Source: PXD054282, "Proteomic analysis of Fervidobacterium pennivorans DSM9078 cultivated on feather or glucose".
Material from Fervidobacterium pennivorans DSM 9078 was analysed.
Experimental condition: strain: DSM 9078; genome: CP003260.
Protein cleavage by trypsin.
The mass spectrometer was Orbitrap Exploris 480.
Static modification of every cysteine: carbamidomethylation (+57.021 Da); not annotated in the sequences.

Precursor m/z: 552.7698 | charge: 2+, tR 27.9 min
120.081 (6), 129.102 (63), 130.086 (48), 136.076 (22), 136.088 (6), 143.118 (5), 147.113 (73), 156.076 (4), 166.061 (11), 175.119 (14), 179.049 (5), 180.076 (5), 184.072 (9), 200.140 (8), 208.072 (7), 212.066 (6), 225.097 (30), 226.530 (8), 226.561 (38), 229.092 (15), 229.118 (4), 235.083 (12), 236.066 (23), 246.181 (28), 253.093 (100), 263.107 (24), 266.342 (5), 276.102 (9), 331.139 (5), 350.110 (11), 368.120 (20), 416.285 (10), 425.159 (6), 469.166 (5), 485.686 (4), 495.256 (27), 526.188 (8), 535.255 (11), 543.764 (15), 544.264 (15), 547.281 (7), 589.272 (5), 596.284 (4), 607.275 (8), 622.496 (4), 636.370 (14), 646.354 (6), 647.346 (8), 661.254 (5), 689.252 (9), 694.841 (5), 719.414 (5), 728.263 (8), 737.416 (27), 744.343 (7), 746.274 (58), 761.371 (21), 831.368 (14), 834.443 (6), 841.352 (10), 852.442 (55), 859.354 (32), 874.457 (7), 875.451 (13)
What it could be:
* DHDTGYGLVK (99%)
Modifications: none
Molecular formula: C48H73N13O17
Calculated monoisotopic mass: 1103.5247 Da
Mass error: +0.3 ppm
Explained intensity: 67%
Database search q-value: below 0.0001
Observed mass: 1103.525 Da
Specificity: one end was not made by the enzyme
Residues whose order the peaks leave open: none
What each peak is: 147.113 (y1), 246.181 (y2), 416.285 (y4), 636.370 (y6), 737.416 (y7), 852.442 (y8), 495.256 (y9^2+), 253.093 (b2), 368.120 (b3), 469.166 (b4), 526.188 (b5), 689.252 (b6), 746.274 (b7), 859.354 (b8), 129.102 (y1-H2O), 130.086 (y1-NH3), 719.414 (y7-H2O), 235.083 (b2-H2O), 350.110 (b3-H2O), 728.263 (b7-H2O), 841.352 (b8-H2O), 225.097 (a2), 661.254 (a6), 543.764 (prec-H2O^2+), 136.076 (immonium Y), 544.264 (prec-H2O^2+ isotope)